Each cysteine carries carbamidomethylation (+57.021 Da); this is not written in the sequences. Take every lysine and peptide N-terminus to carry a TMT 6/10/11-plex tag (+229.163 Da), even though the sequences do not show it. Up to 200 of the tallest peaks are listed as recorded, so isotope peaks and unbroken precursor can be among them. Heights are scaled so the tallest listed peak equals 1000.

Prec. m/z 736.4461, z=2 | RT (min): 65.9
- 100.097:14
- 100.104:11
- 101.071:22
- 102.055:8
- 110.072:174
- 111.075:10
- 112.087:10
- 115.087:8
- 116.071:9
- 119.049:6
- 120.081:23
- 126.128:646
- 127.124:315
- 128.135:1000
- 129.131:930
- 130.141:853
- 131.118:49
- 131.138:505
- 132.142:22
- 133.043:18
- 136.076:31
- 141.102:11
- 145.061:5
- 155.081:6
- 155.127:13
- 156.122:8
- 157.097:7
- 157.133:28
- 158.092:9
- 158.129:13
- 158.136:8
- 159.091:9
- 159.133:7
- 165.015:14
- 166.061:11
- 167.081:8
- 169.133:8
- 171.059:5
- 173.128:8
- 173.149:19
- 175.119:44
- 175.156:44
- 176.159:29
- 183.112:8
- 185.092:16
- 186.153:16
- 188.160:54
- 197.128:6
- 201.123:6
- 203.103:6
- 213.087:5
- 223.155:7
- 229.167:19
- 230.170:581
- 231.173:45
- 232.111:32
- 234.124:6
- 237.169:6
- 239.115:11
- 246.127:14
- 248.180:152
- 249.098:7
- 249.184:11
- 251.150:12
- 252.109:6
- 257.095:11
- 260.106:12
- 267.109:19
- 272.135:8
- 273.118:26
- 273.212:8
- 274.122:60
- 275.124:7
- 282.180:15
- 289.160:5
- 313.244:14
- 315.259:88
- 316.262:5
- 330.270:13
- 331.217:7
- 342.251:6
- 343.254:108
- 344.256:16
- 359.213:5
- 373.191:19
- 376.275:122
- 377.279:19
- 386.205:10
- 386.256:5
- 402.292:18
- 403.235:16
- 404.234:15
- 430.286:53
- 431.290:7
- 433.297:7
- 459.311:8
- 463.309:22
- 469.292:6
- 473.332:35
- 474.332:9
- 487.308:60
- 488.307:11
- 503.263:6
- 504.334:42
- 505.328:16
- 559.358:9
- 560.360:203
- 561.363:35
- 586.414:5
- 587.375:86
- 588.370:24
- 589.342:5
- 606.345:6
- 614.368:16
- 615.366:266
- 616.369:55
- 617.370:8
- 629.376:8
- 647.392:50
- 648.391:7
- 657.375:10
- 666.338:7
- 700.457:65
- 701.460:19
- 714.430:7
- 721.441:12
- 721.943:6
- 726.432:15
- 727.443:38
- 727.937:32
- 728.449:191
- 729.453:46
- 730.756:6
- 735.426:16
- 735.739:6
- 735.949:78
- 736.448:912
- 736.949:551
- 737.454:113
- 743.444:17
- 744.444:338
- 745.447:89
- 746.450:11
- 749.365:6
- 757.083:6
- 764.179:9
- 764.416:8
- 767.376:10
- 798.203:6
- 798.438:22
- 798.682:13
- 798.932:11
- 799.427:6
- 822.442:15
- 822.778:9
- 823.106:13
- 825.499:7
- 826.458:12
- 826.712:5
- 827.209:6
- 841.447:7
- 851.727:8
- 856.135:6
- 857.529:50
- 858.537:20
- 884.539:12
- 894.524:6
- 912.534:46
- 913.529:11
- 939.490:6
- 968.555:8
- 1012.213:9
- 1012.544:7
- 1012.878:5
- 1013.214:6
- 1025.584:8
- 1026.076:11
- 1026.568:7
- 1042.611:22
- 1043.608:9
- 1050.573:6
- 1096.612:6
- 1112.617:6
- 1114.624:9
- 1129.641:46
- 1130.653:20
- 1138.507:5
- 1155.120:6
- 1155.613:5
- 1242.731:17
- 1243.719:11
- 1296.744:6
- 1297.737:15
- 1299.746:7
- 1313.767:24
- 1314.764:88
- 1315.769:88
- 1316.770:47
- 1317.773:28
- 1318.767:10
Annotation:
  376.275 y_1
  463.309 y_2
  560.360 y_3
  647.392 y_4
  744.444 y_5
  857.529 y_6
  1042.611 y_8
  1129.641 y_9
  343.254 b_1
  430.286 b_2
  487.308 b_3
  615.366 b_4
  728.449 b_5
  825.499 b_6
  912.534 b_7
  1096.612 b_9
  629.376 y_4-18
  726.432 y_5-18
  968.555 y_7-17
  1025.584 y_8-17
  1112.617 y_9-17
  469.292 b_3-18
  894.524 b_7-18
  315.259 a_1
  402.292 a_2
  459.311 a_3
  587.375 a_4
  700.457 a_5
  884.539 a_7
  727.443 parent-18^2
  736.448 parent^2
  145.061 internal SG
  157.097 internal PS-28
  167.081 internal PS-18
  185.092 internal PS
  273.118 internal SGQ
  386.205 internal SGQL
  101.071 imm(Q)
  230.170 whole tag
  126.128 tag reporter
  127.124 tag reporter
  128.135 tag reporter
  129.131 tag reporter
  130.141 tag reporter
  131.138 tag reporter
  132.142 tag reporter isotope
  231.173 whole tag isotope
  316.262 a_1 isotope
  344.256 b_1 isotope
  377.279 y_1 isotope
  431.290 b_2 isotope
  488.307 b_3 isotope
  561.363 y_3 isotope
  616.369 b_4 isotope
  617.370 b_4 2nd isotope
  648.391 y_4 isotope
  701.460 a_5 isotope
  729.453 b_5 isotope
  736.949 parent^2 isotope
  737.454 parent^2 2nd isotope
  745.447 y_5 isotope
  746.450 y_5 2nd isotope
  858.537 y_6 isotope
  1043.608 y_8 isotope
  1130.653 y_9 isotope
Candidate sequences:
- LSGQLPSPSK, 0.99
Modified residues: only the fixed ones
Formula: C60[13C]8H116N14[15N]2O19
Theoretical neutral mass: 1470.8812 Da
Precursor mass error: -2.4 ppm
Share of listed intensity explained: 80%
Protein match: Protein HP-20 homolog (Q2KIT0)
Order not shown by the fragments: none

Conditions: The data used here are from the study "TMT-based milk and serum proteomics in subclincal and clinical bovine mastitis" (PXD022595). This sample is of Bos taurus origin. Recorded for this sample: material: serum. Digestion was done with trypsin. Instrument of acquisition: Q Exactive.